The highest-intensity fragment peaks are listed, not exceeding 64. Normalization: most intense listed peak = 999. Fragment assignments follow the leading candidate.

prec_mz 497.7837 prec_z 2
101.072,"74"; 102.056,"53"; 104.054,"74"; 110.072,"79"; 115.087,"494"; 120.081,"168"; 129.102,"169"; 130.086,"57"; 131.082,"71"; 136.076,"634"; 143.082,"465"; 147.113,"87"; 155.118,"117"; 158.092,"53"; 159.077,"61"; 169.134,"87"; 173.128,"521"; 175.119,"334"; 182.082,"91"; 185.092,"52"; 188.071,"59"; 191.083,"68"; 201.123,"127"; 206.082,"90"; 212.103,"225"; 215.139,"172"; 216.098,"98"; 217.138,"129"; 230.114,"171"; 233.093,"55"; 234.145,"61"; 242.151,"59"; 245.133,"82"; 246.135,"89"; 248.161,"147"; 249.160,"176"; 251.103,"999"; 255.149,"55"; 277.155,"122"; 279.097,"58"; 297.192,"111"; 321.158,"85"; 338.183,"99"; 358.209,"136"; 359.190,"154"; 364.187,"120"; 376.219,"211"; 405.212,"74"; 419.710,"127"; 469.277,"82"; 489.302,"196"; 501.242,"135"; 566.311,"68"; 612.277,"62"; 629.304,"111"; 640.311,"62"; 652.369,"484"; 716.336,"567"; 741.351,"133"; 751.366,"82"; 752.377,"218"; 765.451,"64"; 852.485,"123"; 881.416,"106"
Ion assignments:
* 147.113 = y1 +K
* 248.161 = y2 +T
* 376.219 = y3 +Q
* 489.302 = y4 +I
* 652.369 = y5 +Y
* 765.451 = y6 +I
* 852.485 = y7 +S
* 143.082 = b2 +AA
* 230.114 = b3 +S
* 129.102 = y1-H2O
* 130.086 = y1-NH3
* 358.209 = y3-H2O
* 359.190 = y3-NH3
* 212.103 = b3-H2O
* 115.087 = a2
* 364.187 = int(SIY)
* 405.212 = int(YIQ)
* 101.072 = imm Q
* 136.076 = imm Y
Leading candidate: AASIYIQTK
Estimated confidence: firm, 99%
Runners-up: none
Monoisotopic mass: 993.5495 Da
Cleavages seen: 7 of 8
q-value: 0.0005
Source protein: Intraflagellar transport protein 144 (IFT144, A9XPA7)
Organism: Chlamydomonas reinhardtii

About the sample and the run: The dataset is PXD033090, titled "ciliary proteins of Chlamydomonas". The sample was prepared from Chlamydomonas reinhardtii. Recorded for this sample: strain: 21gr (CC-1690, mt+); genotype: wild type; material: cilia. Cleaved with trypsin. Spectra were recorded on Q Exactive HF using HCD fragmentation.